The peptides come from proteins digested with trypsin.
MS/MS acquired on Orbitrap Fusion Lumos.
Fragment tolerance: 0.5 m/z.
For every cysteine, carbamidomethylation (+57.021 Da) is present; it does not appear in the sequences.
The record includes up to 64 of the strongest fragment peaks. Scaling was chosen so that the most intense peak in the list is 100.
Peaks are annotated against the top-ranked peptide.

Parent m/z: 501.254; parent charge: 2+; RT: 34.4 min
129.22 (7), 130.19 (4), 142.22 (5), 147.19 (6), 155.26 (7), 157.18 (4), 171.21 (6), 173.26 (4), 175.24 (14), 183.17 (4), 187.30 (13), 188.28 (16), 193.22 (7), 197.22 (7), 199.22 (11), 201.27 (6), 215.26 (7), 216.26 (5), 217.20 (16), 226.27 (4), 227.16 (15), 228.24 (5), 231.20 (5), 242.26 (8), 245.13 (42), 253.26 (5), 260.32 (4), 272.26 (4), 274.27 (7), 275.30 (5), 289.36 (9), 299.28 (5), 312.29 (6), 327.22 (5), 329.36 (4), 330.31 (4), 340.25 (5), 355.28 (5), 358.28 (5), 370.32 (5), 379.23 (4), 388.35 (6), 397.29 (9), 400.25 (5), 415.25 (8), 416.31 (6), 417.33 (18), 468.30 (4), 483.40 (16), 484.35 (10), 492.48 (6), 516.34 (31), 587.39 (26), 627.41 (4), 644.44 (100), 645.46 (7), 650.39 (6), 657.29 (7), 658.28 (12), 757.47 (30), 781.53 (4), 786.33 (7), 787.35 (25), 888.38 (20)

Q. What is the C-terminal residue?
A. Arginine [R].

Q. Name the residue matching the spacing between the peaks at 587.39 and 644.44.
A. The match is glycine (G): gap 57.05, residue mass 57.02.

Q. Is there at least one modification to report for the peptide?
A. No reportable modification.

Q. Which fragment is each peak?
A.
  175.24 y1 +R
  587.39 y5
  644.44 y6 +G
  358.28 b3 +QND
  415.25 b4 +G
  657.29 b6 +IE
  157.18 y1-H2O
  327.22 y3-H2O
  627.41 y6-NH3
  226.27 b2-NH3
  340.25 b3-H2O
  397.29 b4-H2O
  330.31 a3
  645.46 y6 iso1

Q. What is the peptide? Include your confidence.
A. QNDGIELGR [90%]

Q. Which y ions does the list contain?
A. y1, y5 and y6.